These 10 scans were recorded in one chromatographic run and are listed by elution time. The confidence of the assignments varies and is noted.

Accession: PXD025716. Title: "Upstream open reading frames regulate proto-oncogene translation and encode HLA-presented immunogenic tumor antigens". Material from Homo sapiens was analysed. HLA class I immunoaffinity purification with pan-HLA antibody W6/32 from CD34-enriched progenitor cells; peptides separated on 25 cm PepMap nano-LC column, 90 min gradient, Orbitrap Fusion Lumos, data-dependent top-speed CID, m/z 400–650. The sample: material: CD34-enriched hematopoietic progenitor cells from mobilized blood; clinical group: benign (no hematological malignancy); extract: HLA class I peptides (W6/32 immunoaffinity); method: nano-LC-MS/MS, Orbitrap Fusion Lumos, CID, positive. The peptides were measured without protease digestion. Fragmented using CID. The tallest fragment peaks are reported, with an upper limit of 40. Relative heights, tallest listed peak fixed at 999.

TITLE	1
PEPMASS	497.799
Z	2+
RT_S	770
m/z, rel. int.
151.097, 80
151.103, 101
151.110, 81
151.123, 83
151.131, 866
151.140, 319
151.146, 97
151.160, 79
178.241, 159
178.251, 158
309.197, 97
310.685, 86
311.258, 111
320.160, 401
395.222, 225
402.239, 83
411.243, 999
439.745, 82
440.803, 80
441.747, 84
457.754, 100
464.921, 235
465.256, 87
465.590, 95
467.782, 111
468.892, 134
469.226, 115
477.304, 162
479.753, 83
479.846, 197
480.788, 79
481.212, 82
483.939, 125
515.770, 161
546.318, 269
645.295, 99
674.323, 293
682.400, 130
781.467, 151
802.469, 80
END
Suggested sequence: GRVGHLLSR
Reliability: fairly confident
Cleavages seen: 3 of 8
Assignments: 682.400 -> y6, 781.467 -> y7, 310.685 -> b6 2+, 802.469 -> b8-H2O

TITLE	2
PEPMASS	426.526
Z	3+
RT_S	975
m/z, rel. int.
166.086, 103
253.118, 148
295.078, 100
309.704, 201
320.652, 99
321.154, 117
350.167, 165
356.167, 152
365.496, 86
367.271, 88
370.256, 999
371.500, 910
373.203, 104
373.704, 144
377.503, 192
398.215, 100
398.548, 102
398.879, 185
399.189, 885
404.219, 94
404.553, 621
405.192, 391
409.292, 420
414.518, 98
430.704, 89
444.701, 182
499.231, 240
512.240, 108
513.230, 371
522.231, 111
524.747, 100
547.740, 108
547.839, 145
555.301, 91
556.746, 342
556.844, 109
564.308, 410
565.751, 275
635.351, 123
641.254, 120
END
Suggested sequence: HRFYM(ox)HHSF
Reliability: fairly confident
Cleavages seen: 3 of 8
Assignments: 166.086 -> y1, 253.118 -> y2, 444.701 -> b6 2+, 513.230 -> b7 2+, 556.746 -> b8 2+, 547.740 -> b8-H2O 2+, 405.192 -> prec-CH4SO 3+

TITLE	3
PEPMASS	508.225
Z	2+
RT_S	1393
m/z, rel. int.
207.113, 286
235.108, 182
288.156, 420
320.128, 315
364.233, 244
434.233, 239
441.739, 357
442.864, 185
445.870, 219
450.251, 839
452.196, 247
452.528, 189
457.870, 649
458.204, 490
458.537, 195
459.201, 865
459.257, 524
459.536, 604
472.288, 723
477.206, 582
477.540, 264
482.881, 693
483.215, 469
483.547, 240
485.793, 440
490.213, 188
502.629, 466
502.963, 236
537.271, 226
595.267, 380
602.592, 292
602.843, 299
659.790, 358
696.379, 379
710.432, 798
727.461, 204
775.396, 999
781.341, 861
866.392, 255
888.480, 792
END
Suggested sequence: SFDEGKTTM
Reliability: fairly confident
Cleavages seen: 3 of 8
Assignments: 537.271 -> y5, 781.341 -> y7, 235.108 -> b2, 866.392 -> b8, 207.113 -> a2

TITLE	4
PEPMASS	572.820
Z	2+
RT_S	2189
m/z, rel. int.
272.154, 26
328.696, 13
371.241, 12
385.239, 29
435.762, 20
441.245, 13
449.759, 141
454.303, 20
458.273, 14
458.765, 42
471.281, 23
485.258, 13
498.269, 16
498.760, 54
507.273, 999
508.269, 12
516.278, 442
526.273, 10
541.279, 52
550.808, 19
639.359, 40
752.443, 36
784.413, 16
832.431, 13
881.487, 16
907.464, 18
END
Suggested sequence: RRTEIIEDL
Reliability: confident
Cleavages seen: 6 of 8
Assignments: 832.431 -> y7, 272.154 -> b4 2+, 328.696 -> b5 2+, 385.239 -> b6 2+, 449.759 -> b7 2+, 507.273 -> b8 2+, 526.273 -> b4-NH3, 639.359 -> b5-NH3, 752.443 -> b6-NH3, 881.487 -> b7-NH3, 441.245 -> b7-NH3 2+, 498.269 -> b8-H2O 2+, 498.760 -> b8-NH3 2+, 485.258 -> EIIE internal

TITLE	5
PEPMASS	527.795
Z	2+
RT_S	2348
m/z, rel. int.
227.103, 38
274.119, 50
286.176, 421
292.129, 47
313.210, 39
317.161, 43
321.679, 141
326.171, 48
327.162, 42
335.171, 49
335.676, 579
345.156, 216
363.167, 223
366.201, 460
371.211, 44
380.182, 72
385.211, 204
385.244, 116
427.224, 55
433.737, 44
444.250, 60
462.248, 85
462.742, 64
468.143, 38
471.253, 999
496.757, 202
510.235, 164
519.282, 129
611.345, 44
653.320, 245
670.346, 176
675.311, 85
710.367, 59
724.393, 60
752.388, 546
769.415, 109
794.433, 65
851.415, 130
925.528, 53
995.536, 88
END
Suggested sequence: RRMPEVPGL
Reliability: confident
Cleavages seen: 6 of 8
Assignments: 286.176 -> y3, 385.244 -> y4, 611.345 -> y6, 313.210 -> b2, 444.250 -> b3, 670.346 -> b5, 335.676 -> b5 2+, 769.415 -> b6, 385.211 -> b6 2+, 433.737 -> b7 2+, 462.248 -> b8 2+, 427.224 -> b3-NH3, 653.320 -> b5-NH3, 327.162 -> b5-NH3 2+, 752.388 -> b6-NH3, 519.282 -> prec-NH3 2+, 227.103 -> PE internal, 326.171 -> PEV internal

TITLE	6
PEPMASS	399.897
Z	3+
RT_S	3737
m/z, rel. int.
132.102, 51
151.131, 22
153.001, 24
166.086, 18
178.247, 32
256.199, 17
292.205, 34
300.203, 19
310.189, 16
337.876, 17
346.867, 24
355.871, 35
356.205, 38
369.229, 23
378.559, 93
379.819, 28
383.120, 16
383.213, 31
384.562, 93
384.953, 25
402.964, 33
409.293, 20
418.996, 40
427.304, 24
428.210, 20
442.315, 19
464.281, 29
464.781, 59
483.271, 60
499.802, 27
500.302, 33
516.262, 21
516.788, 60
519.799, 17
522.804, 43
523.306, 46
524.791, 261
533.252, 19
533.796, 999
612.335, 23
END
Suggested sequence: ARFKLWYTL
Reliability: tentative
Assignments: 132.102 -> y1, 483.271 -> b7 2+, 533.796 -> b8 2+, 524.791 -> b8-H2O 2+

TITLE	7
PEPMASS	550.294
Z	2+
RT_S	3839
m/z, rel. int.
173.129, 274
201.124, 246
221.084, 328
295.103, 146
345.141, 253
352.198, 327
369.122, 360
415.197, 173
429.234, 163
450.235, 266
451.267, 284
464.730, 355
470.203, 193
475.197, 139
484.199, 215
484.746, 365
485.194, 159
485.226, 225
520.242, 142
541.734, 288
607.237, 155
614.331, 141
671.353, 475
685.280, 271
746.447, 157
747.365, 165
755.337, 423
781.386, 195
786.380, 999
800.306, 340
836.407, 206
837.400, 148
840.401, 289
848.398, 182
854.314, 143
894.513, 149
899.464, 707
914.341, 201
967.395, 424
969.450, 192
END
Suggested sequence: SLIDGYYRL
Reliability: confident
Cleavages seen: 6 of 8
Assignments: 451.267 -> y3, 614.331 -> y4, 671.353 -> y5, 786.380 -> y6, 899.464 -> y7, 450.235 -> y7 2+, 201.124 -> b2, 429.234 -> b4, 484.746 -> b8 2+, 173.129 -> a2

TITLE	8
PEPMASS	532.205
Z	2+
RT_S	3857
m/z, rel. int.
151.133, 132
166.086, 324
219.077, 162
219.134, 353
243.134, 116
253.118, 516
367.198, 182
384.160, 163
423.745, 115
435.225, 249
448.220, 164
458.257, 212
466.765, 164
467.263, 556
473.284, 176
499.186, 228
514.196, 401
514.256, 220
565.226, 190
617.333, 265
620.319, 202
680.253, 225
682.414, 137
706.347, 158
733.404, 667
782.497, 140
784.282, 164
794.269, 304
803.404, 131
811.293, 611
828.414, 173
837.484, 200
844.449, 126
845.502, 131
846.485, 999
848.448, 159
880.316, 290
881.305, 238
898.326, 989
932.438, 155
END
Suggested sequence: NFDSTDMSF
Reliability: confident
Cleavages seen: 4 of 8
Assignments: 166.086 -> y1, 253.118 -> y2, 384.160 -> y3, 499.186 -> y4, 565.226 -> b5, 680.253 -> b6, 811.293 -> b7, 898.326 -> b8, 784.282 -> y7-H2O, 794.269 -> b7-NH3, 880.316 -> b8-H2O, 881.305 -> b8-NH3

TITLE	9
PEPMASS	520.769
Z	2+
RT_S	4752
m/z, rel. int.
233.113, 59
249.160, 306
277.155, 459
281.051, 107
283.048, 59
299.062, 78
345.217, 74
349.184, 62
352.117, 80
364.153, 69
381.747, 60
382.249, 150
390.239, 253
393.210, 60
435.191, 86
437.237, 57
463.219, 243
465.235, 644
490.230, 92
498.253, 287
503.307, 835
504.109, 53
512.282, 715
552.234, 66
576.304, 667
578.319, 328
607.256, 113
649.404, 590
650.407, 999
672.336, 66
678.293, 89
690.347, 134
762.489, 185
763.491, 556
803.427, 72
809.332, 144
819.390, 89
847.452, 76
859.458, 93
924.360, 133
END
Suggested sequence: SEFVIPSVY
Reliability: confident
Cleavages seen: 4 of 8
Assignments: 465.235 -> y4, 578.319 -> y5, 364.153 -> b3, 463.219 -> b4, 576.304 -> b5, 859.458 -> b8

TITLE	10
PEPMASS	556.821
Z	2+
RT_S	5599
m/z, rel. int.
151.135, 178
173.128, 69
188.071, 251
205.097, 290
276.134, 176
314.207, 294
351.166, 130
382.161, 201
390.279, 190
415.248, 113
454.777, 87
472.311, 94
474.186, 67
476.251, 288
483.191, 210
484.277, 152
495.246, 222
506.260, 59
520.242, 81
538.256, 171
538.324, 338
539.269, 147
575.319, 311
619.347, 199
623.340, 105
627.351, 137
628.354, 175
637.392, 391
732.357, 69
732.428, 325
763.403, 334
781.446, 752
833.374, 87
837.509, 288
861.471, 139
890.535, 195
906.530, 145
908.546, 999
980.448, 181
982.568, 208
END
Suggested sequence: IPEVVVSLAW
Reliability: fairly confident
Cleavages seen: 4 of 9
Assignments: 205.097 -> y1, 276.134 -> y2, 476.251 -> y4, 575.319 -> y5, 538.324 -> b5, 637.392 -> b6, 837.509 -> b8, 908.546 -> b9, 890.535 -> b9-H2O
Looks chimeric with: TYIQILESF (2+), giving 382.161 -> y3, 495.246 -> y4, 506.260 -> b4, 619.347 -> b5, 732.428 -> b6, 861.471 -> b7